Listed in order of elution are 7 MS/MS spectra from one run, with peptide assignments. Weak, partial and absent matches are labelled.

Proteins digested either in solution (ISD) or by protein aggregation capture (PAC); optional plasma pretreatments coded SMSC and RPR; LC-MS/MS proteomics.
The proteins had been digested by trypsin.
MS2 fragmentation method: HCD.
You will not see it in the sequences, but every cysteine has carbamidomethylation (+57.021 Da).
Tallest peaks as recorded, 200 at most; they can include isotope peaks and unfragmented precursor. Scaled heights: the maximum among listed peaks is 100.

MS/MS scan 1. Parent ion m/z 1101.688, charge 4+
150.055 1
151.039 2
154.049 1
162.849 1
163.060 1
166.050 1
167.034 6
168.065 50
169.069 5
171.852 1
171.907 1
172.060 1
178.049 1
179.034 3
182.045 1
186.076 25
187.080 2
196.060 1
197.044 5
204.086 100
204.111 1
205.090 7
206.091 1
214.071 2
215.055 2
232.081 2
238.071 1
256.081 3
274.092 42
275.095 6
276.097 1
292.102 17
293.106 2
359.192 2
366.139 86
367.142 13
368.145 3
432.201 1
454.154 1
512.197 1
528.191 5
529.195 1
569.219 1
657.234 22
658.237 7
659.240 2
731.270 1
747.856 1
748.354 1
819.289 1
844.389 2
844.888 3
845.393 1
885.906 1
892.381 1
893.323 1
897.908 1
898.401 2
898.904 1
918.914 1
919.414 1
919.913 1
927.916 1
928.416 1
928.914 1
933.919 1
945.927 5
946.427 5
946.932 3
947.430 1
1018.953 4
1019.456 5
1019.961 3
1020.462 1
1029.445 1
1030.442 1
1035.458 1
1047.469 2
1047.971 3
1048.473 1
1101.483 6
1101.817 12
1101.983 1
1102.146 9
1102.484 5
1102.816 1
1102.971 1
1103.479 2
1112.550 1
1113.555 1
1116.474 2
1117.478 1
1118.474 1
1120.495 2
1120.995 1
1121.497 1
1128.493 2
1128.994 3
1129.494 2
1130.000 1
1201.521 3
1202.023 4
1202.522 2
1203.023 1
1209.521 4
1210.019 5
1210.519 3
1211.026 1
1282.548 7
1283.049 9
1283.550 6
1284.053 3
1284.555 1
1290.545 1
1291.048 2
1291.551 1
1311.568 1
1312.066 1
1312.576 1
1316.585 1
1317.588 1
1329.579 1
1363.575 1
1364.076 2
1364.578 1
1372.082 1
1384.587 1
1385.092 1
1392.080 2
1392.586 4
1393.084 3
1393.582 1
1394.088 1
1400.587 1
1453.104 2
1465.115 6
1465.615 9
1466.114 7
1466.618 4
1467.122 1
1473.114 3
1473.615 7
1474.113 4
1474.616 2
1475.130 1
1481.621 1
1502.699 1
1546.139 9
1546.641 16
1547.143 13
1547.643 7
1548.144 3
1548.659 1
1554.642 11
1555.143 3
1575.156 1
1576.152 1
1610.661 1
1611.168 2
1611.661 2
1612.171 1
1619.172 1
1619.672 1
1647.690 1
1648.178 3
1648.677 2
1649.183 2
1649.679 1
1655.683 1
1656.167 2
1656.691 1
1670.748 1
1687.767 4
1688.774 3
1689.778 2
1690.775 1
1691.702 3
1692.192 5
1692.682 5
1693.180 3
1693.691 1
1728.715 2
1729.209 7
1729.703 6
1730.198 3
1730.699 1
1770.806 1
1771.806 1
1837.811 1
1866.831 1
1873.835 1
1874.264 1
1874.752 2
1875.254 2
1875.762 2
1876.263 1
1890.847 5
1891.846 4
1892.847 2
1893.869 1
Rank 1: NASVSISHNSCTAPDK with an N-glycan of composition HexNAc5Hex6Fuc1NeuAc2 (+2715.963 Da); the site is not settled (fairly confident)
Fragment matches: 168.065 oxonium HexNAc-2H2O, 169.069 oxonium HexNAc-2H2O iso1, 186.076 oxonium HexNAc-H2O, 187.080 oxonium HexNAc-H2O iso1, 204.086 oxonium HexNAc, 205.090 oxonium HexNAc iso1, 206.091 oxonium HexNAc iso2, 274.092 oxonium NeuAc-H2O, 275.095 oxonium NeuAc-H2O iso1, 276.097 oxonium NeuAc-H2O iso2, 292.102 oxonium NeuAc, 293.106 oxonium NeuAc iso1, 359.192 y3, 366.139 oxonium HexHexNAc, 367.142 oxonium HexHexNAc iso1, 368.145 oxonium HexHexNAc iso2, 528.191 oxonium Hex2HexNAc, 529.195 oxonium Hex2HexNAc iso1, 657.234 oxonium HexHexNAcNeuAc, 658.237 oxonium HexHexNAcNeuAc iso1, 659.240 oxonium HexHexNAcNeuAc iso2, 844.389 Y0^2, 844.888 Y0^2 iso1, 845.393 Y0^2 iso2, 892.381 y8, 945.927 Y1^2, 946.427 Y1^2 iso1, 946.932 Y1^2 iso2, 947.430 Y1^2 iso3, 1018.953 Y1+Fuc^2, 1019.456 Y1+Fuc^2 iso1, 1019.961 Y1+Fuc^2 iso2, 1020.462 Y1+Fuc^2 iso3, 1047.469 Y2^2, 1047.971 Y2^2 iso1, 1048.473 Y2^2 iso2, 1116.474 y10, 1117.478 y10 iso1, 1118.474 y10 iso2, 1120.495 Y2+Fuc^2, 1120.995 Y2+Fuc^2 iso1, 1121.497 Y2+Fuc^2 iso2, 1128.493 Y3^2, 1128.994 Y3^2 iso1, 1129.494 Y3^2 iso2, 1130.000 Y3^2 iso3, 1209.521 Y4^2, 1210.019 Y4^2 iso1, 1210.519 Y4^2 iso2, 1211.026 Y4^2 iso3, 1290.545 Y5^2, 1291.048 Y5^2 iso1, 1291.551 Y5^2 iso2, 1311.568 b13-18, 1312.576 b13-18 iso1, 1316.585 y12, 1317.588 y12 iso1, 1502.699 y14, 1687.767 Y0, 1688.774 Y0 iso1, 1689.778 Y0 iso2, 1690.775 Y0 iso3, 1890.847 Y1, 1891.846 Y1 iso1, 1892.847 Y1 iso2

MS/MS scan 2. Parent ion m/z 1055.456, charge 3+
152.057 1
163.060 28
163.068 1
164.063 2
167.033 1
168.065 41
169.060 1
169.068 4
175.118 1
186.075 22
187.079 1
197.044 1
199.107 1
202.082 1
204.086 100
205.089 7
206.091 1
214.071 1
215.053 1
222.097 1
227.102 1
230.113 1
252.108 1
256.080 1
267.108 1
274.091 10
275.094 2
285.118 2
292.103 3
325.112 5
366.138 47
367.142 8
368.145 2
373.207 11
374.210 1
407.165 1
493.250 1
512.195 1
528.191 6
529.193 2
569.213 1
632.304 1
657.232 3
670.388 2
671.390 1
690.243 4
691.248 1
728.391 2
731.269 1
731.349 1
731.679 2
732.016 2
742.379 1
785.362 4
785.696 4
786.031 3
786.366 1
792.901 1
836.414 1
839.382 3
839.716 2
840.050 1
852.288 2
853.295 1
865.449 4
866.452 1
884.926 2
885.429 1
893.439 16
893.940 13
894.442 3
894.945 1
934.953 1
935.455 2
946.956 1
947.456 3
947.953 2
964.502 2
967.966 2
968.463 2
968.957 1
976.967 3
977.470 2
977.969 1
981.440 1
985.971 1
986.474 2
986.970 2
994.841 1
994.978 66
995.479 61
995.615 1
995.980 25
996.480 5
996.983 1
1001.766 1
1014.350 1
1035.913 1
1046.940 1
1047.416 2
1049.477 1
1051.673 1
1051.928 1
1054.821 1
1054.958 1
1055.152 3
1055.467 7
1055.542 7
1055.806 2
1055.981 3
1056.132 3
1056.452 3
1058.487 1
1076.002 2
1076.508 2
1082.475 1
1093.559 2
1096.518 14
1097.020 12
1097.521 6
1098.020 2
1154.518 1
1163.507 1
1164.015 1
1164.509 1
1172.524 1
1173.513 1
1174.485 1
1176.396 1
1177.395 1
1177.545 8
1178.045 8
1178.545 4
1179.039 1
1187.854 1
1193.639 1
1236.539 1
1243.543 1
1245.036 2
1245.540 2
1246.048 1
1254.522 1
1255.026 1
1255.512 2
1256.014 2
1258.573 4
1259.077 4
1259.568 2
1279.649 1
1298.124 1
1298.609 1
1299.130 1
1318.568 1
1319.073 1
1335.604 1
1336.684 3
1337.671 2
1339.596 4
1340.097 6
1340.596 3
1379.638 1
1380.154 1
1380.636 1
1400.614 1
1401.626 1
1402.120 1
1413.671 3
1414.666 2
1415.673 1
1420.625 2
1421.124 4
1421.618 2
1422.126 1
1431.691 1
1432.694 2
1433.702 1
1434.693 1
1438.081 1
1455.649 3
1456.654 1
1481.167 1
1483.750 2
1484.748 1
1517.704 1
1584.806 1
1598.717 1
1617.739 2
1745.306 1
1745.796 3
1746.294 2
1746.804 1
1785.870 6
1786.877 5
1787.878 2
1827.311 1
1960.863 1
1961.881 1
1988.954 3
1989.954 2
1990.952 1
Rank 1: NSTFGSVEVHNLQPEK carrying about 1378 Da of N-glycan of unsettled composition (fairly confident)
Fragment matches: 168.065 oxonium HexNAc-2H2O, 169.068 oxonium HexNAc-2H2O iso1, 186.075 oxonium HexNAc-H2O, 187.079 oxonium HexNAc-H2O iso1, 199.107 int. PE-28, 202.082 b2, 204.086 oxonium HexNAc, 205.089 oxonium HexNAc iso1, 206.091 oxonium HexNAc iso2, 227.102 int. PE, 252.108 int. HN, 285.118 b3-18, 366.138 oxonium HexHexNAc, 367.142 oxonium HexHexNAc iso1, 368.145 oxonium HexHexNAc iso2, 373.207 y3, 374.210 y3 iso1, 493.250 int. HNLQ, 528.191 oxonium Hex2HexNAc, 529.193 oxonium Hex2HexNAc iso1, 728.391 y6, 731.349 Y2^3, 731.679 Y2^3 iso1, 732.016 Y2^3 iso2, 785.362 Y3^3, 785.696 Y3^3 iso1, 786.031 Y3^3 iso2, 786.366 Y3^3 iso3, 839.382 Y4^3, 839.716 Y4^3 iso1, 840.050 Y4^3 iso2, 865.449 y7, 866.452 y7 iso1, 893.439 Y0^2, 893.940 Y0^2 iso1, 894.442 Y0^2 iso2, 894.945 Y0^2 iso3, 994.978 Y1^2, 995.479 Y1^2 iso1, 995.980 Y1^2 iso2, 996.480 Y1^2 iso3, 1058.487 b10, 1093.559 y9, 1096.518 Y2^2, 1097.020 Y2^2 iso1, 1097.521 Y2^2 iso2, 1098.020 Y2^2 iso3, 1177.545 Y3^2, 1178.045 Y3^2 iso1, 1178.545 Y3^2 iso2, 1179.039 Y3^2 iso3, 1258.573 Y4^2, 1259.077 Y4^2 iso1, 1259.568 Y4^2 iso2, 1279.649 y11, 1336.684 y12, 1339.596 Y5^2, 1340.097 Y5^2 iso1, 1340.596 Y5^2 iso2, 1413.671 b13, 1414.666 b13 iso1, 1415.673 b13 iso2, 1483.750 y13, 1484.748 y13 iso1, 1785.870 Y0, 1786.877 Y0 iso1, 1787.878 Y0 iso2, 1988.954 Y1, 1989.954 Y1 iso1, 1990.952 Y1 iso2

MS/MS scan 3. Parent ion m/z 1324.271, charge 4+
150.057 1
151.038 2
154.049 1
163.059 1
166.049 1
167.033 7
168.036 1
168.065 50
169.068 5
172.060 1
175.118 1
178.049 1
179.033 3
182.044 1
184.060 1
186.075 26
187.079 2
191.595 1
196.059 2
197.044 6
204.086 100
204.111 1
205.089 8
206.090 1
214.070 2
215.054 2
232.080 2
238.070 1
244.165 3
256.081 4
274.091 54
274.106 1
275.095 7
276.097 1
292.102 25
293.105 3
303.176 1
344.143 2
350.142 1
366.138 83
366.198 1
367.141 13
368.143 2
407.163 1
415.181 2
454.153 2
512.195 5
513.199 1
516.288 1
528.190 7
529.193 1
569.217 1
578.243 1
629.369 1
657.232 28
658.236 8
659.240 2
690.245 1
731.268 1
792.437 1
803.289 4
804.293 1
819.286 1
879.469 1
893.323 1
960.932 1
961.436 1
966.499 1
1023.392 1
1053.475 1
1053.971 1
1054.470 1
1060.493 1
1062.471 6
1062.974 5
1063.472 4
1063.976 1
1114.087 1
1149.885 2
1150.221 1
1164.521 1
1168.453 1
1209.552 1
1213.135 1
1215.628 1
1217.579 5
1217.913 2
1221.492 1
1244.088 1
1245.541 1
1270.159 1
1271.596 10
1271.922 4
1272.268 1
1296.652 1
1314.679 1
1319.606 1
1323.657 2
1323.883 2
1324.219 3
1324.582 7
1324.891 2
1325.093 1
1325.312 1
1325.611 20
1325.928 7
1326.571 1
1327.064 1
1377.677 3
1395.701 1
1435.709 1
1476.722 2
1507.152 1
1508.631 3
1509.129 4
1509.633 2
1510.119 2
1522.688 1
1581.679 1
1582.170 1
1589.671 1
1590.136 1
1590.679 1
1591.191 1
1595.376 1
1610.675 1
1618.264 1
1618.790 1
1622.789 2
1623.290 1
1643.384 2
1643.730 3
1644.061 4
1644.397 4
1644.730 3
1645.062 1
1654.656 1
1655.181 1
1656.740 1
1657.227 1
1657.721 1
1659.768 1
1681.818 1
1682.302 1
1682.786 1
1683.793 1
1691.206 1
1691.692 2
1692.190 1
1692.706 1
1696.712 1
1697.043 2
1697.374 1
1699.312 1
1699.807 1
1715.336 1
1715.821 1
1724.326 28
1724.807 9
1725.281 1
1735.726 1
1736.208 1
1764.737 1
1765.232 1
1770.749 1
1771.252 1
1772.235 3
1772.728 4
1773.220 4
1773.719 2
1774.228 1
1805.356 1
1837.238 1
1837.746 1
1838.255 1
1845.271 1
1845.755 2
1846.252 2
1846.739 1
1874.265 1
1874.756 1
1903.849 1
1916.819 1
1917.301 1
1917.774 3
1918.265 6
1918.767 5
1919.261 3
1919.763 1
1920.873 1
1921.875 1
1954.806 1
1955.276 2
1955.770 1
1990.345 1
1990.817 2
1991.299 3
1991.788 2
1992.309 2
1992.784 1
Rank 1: no confident match

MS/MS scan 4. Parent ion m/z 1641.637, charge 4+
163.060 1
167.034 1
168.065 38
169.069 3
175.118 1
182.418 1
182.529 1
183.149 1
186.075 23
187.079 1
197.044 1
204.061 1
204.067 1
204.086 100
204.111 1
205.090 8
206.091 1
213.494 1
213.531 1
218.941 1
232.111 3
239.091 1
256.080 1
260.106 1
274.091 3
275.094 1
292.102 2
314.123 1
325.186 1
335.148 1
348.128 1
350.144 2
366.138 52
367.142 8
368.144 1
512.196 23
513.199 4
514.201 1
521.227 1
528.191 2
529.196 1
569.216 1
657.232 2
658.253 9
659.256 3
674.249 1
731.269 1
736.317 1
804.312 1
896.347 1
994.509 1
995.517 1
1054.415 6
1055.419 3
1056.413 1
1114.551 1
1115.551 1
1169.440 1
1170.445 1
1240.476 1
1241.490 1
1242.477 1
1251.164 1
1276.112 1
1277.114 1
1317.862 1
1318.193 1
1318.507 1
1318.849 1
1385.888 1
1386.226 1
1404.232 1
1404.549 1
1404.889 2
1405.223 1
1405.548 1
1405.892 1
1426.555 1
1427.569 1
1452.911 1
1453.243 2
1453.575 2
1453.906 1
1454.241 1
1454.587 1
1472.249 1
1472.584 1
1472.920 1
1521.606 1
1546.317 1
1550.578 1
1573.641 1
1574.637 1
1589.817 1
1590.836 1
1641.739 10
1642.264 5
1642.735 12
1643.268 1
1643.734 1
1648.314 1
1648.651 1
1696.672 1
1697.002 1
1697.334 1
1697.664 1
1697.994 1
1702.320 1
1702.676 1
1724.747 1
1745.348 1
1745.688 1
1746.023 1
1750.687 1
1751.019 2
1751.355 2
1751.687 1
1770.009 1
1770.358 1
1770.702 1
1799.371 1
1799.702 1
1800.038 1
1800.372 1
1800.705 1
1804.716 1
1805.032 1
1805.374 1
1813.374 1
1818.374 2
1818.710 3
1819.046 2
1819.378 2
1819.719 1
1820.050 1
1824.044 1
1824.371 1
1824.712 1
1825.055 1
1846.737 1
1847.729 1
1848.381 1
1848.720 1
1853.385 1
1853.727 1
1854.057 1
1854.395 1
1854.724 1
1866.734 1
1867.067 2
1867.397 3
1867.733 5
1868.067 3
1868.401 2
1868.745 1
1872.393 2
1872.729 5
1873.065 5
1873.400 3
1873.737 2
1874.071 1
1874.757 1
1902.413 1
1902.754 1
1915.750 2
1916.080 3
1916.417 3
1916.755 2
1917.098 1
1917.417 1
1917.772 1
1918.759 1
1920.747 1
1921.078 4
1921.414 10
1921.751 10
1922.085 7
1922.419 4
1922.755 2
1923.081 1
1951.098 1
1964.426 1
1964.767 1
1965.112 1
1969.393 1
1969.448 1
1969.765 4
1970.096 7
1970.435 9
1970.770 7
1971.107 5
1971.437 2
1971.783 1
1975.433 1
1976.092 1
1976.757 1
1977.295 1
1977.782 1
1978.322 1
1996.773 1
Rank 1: no peptide assigned

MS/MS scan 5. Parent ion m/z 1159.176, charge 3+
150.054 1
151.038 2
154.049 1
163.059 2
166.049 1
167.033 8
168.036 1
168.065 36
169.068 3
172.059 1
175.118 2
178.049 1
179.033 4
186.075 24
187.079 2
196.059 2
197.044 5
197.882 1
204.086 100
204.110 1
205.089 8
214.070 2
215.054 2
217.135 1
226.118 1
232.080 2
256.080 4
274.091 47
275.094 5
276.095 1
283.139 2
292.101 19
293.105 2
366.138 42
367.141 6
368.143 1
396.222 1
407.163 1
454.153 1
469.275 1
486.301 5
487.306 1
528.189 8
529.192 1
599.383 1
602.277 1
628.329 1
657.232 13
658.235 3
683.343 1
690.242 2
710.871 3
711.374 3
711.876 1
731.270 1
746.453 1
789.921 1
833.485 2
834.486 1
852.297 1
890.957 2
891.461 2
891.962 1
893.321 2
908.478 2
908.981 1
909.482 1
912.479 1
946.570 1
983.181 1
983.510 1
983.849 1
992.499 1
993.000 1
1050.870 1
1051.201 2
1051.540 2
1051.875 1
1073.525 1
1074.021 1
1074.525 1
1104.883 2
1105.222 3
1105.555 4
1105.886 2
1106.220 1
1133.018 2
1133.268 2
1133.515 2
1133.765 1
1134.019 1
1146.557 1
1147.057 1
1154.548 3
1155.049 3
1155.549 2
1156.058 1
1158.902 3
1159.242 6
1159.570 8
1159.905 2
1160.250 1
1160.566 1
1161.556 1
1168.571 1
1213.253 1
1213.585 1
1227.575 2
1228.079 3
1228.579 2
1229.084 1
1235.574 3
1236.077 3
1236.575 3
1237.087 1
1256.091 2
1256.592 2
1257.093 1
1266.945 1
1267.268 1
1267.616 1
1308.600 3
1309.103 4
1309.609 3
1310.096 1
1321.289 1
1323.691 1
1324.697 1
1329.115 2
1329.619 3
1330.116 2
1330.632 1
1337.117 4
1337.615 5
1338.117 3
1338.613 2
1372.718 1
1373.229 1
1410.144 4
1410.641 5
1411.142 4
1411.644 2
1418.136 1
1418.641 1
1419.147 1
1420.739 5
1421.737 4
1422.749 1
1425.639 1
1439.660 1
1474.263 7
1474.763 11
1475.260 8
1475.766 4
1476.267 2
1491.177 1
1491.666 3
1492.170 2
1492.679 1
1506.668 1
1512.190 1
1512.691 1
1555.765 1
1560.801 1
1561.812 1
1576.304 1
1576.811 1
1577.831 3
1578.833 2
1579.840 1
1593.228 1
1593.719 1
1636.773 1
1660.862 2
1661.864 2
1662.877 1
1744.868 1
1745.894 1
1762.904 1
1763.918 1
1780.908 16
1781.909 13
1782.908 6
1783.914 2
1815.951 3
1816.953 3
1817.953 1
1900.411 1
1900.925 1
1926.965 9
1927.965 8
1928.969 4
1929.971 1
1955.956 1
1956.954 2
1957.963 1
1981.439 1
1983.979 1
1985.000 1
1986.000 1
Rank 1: unassigned

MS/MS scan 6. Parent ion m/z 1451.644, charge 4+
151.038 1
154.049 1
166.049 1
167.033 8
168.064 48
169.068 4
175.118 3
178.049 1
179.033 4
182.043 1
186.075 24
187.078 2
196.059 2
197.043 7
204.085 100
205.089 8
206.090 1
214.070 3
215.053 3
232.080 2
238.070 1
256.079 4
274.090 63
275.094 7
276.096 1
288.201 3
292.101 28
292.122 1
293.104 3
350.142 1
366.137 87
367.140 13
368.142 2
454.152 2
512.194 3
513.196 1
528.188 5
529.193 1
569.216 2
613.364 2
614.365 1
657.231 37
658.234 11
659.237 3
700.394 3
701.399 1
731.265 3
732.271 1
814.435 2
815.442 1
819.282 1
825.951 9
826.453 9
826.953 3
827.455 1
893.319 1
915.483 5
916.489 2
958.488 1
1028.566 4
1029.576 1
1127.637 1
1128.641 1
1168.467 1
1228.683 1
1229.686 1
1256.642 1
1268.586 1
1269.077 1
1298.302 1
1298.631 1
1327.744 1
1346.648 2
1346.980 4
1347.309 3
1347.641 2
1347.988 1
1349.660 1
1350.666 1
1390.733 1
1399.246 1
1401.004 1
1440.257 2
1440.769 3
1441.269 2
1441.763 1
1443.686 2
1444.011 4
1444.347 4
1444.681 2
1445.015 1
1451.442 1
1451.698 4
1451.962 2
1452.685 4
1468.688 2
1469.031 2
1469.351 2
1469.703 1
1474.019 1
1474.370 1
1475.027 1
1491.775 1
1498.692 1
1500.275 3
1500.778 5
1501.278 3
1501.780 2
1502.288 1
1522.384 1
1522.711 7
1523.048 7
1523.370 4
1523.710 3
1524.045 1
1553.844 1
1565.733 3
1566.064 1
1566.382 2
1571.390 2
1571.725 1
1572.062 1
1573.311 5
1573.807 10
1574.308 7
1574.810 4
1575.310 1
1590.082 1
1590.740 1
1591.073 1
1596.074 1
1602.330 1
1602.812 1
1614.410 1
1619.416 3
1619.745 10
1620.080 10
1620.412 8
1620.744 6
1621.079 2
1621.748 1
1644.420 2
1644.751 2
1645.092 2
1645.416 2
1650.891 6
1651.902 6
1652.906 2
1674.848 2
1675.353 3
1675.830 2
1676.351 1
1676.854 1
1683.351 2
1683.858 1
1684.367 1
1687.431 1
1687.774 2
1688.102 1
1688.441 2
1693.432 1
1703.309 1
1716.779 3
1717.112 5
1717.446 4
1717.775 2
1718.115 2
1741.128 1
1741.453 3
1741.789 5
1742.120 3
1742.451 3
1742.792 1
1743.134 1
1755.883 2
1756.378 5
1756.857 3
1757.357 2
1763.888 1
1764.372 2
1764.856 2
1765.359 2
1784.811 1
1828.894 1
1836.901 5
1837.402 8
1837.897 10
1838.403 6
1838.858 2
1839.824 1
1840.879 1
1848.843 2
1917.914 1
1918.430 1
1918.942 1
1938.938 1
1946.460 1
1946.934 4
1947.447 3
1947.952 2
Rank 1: RSN[Glycan:HexNAc5Hex6Fuc1NeuAc3]YTPITNVPPEVTVLTNSPVELR (fairly confident)
Monoisotopic mass: 5802.5397 Da
Fragment matches: 168.064 oxonium HexNAc-2H2O, 169.068 oxonium HexNAc-2H2O iso1, 175.118 y1, 186.075 oxonium HexNAc-H2O, 187.078 oxonium HexNAc-H2O iso1, 204.085 oxonium HexNAc, 205.089 oxonium HexNAc iso1, 206.090 oxonium HexNAc iso2, 274.090 oxonium NeuAc-H2O, 275.094 oxonium NeuAc-H2O iso1, 276.096 oxonium NeuAc-H2O iso2, 288.201 y2, 292.101 oxonium NeuAc, 293.104 oxonium NeuAc iso1, 366.137 oxonium HexHexNAc, 367.140 oxonium HexHexNAc iso1, 368.142 oxonium HexHexNAc iso2, 512.194 oxonium HexHexNAcFuc, 513.196 oxonium HexHexNAcFuc iso1, 528.188 oxonium Hex2HexNAc, 529.193 oxonium Hex2HexNAc iso1, 613.364 y5, 614.365 y5 iso1, 657.231 oxonium HexHexNAcNeuAc, 658.234 oxonium HexHexNAcNeuAc iso1, 659.237 oxonium HexHexNAcNeuAc iso2, 700.394 y6, 701.399 y6 iso1, 814.435 y7, 815.442 y7 iso1, 825.951 y15^2, 826.453 y15^2 iso1, 826.953 y15^2 iso2, 827.455 y15^2 iso3, 915.483 y8, 916.489 y8 iso1, 1028.566 y9, 1029.576 y9 iso1, 1228.683 y11, 1229.686 y11 iso1, 1500.275 Y1^2, 1500.778 Y1^2 iso1, 1501.278 Y1^2 iso2, 1501.780 Y1^2 iso3, 1553.844 y14, 1573.311 Y1+Fuc^2, 1573.807 Y1+Fuc^2 iso1, 1574.308 Y1+Fuc^2 iso2, 1574.810 Y1+Fuc^2 iso3, 1650.891 y15, 1651.902 y15 iso1, 1652.906 y15 iso2, 1674.848 Y2+Fuc^2, 1675.353 Y2+Fuc^2 iso1

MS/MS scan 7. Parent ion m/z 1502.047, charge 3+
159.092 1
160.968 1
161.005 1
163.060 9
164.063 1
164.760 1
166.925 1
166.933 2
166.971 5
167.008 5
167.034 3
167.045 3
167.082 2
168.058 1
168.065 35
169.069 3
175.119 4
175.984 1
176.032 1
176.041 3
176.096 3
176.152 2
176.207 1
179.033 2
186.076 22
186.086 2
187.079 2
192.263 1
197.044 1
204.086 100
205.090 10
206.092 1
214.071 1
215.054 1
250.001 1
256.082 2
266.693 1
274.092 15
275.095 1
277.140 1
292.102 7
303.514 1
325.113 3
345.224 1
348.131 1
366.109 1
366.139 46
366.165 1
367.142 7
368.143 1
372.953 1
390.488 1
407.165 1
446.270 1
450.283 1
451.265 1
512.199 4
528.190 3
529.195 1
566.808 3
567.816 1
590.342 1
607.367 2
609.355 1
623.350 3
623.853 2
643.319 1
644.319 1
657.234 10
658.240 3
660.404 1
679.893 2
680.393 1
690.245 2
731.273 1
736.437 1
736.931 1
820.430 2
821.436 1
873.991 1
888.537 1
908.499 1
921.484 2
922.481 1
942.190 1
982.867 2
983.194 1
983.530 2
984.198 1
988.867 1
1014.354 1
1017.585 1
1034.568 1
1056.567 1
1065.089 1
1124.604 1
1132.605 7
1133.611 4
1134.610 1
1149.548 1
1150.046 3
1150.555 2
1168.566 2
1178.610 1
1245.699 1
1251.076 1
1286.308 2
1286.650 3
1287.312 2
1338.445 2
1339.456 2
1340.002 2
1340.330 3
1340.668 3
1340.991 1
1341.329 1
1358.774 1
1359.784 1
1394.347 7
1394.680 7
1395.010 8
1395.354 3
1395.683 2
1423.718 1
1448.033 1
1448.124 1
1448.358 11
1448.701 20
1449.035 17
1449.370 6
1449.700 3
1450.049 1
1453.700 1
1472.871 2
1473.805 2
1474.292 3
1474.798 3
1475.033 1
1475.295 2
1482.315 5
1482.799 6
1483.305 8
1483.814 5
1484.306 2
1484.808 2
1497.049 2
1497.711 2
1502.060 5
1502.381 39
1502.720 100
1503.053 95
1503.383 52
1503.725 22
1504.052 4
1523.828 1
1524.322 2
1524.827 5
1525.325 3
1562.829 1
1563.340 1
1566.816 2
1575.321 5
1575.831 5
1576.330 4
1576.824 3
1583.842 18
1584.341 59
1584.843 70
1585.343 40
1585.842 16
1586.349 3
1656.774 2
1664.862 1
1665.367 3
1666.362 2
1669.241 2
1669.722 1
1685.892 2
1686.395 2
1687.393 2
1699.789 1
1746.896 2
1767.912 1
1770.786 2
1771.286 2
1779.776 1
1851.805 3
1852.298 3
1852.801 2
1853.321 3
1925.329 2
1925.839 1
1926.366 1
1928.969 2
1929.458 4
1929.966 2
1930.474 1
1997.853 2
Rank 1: LSLHRPALEDLLLGSEANLTCTLTGLR, glycosylated (about 1541 Da of glycan, composition uncertain) (fairly confident)
Fragment matches: 168.065 oxonium HexNAc-2H2O, 169.069 oxonium HexNAc-2H2O iso1, 175.119 y1, 186.076 oxonium HexNAc-H2O, 186.086 int. AN, 187.079 oxonium HexNAc-H2O iso1, 204.086 oxonium HexNAc, 205.090 oxonium HexNAc iso1, 206.092 oxonium HexNAc iso2, 366.139 oxonium HexHexNAc, 367.142 oxonium HexHexNAc iso1, 368.143 oxonium HexHexNAc iso2, 446.270 y4, 451.265 b4, 528.190 oxonium Hex2HexNAc, 529.195 oxonium Hex2HexNAc iso1, 566.808 b10^2, 607.367 b5, 623.350 b11^2, 623.853 b11^2 iso1, 660.404 y6, 679.893 b12^2, 680.393 b12^2 iso1, 736.437 b13^2, 820.430 y7, 821.436 y7 iso1, 888.537 b8, 908.499 b17^2, 921.484 y8, 922.481 y8 iso1, 1132.605 b10, 1133.611 b10 iso1, 1134.610 b10 iso2, 1245.699 b11, 1358.774 b12, 1359.784 b12 iso1, 1482.315 Y0^2, 1583.842 Y1^2, 1584.341 Y1^2 iso1, 1584.843 Y1^2 iso2, 1585.343 Y1^2 iso3